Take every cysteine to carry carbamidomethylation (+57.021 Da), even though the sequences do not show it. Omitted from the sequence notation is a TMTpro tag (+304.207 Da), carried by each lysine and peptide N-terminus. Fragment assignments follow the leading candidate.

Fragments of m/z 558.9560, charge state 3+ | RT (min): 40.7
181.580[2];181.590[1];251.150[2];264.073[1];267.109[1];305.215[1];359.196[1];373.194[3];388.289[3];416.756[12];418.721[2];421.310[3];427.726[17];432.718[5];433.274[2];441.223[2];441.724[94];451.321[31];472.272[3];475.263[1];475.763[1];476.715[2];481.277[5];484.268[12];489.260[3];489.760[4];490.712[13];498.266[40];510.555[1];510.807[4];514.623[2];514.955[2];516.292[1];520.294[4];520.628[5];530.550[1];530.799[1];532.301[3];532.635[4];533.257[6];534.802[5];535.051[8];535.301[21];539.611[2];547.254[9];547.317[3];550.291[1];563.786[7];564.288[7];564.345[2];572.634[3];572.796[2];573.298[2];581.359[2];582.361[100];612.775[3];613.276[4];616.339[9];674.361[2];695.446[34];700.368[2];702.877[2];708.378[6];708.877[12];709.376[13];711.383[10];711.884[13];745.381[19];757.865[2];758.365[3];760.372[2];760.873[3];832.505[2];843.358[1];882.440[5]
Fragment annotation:
m/z 251.150: internal HI
m/z 267.109: internal EH
m/z 305.215: whole tag
m/z 416.756: y4++
m/z 433.274: b1+
m/z 441.724: b5-H3PO4++
m/z 451.321: y1+
m/z 472.272: y5-H2O++
m/z 481.277: y5++
m/z 490.712: b5++
m/z 498.266: b6-H3PO4++
m/z 547.254: b6++
m/z 547.317: b2+
m/z 563.786: b7-H3PO4++
m/z 564.288: b7-H3PO4++ iso1
m/z 582.361: y2+
m/z 612.775: b7++
m/z 613.276: b7++ iso1
m/z 616.339: b3-H3PO4+
m/z 695.446: y3+
m/z 745.381: b4-H3PO4+
m/z 832.505: y4+
m/z 843.358: b4+
m/z 882.440: b5-H3PO4+
Proposed peptides:
- QNS[Phospho]EHIMK: 99%
Modified residues: phosphorylation on S3; Chemical formula: C56[13C]14H118N15[15N]4O23PS; Calculated monoisotopic mass: 1673.8457 Da; Share of listed intensity explained: 65%; Bonds covered: 7 of 7; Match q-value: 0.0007; Species: Plasmodium falciparum; Precursor neutral mass: 1673.846 Da; Residues whose order the peaks leave open: none

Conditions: Species of origin: Plasmodium falciparum 3D7. Sample conditions: strain: 3D7; material: schizonts; treatment: compound 2 for 2 h then washout for 15 min; extract: phosphopeptides (SMOAC TiO2 and Fe-NTA), high pH reversed-phase fraction; tmt mix: PKG-GFP control, pkg T695A and pkg T695E lines (rapamycin treated), 3 biological x 2 technical replicates; fraction: 4. Digest: trypsin. MS instrument: Orbitrap Eclipse | fragmentation: CID.